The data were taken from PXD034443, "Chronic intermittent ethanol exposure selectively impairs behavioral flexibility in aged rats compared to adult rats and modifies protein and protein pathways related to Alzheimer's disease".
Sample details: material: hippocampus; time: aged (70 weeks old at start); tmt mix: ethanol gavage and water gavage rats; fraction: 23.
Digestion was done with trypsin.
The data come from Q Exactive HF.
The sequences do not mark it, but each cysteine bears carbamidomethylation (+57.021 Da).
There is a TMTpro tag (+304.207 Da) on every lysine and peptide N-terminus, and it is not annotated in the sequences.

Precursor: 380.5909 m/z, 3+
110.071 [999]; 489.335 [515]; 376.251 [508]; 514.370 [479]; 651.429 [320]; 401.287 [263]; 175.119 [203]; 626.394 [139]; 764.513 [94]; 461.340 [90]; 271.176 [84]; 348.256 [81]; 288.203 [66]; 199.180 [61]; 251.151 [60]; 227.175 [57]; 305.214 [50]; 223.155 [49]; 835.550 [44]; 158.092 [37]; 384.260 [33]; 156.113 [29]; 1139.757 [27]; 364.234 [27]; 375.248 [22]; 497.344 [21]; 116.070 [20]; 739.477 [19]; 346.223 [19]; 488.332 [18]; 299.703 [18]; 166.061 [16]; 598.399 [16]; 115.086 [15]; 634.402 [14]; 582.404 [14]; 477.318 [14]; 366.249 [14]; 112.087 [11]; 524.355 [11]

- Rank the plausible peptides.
  AIHLLLR, 0.99

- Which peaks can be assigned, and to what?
  - imm H, 110.071
- b2, 489.335
- b1, 376.251
- y4, 514.370
- y5, 651.429
- y3, 401.287
- y1, 175.119
- b3, 626.394
- y6, 764.513
- a2, 461.340
- y2-NH3, 271.176
- a1, 348.256
- y2, 288.203
- int(LL-CO), 199.180
- int(IH), 251.151
- int(LL), 227.175
- cleaved tag, 305.214
- int(IH-CO), 223.155
- y1-NH3, 158.092
- y3-NH3, 384.260
- precursor, 1139.757
- int(IHL), 364.234
- y4-NH3, 497.344
- b4, 739.477
- a3, 598.399
- y5-NH3, 634.402
- int(IHLL), 477.318
- imm R-NH3, 112.087

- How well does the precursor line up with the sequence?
  Error in ppm: -0.2 (calculated m/z 380.5910).

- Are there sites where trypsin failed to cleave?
  No missed cleavages.

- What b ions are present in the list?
  b1, b2, b3 and b4.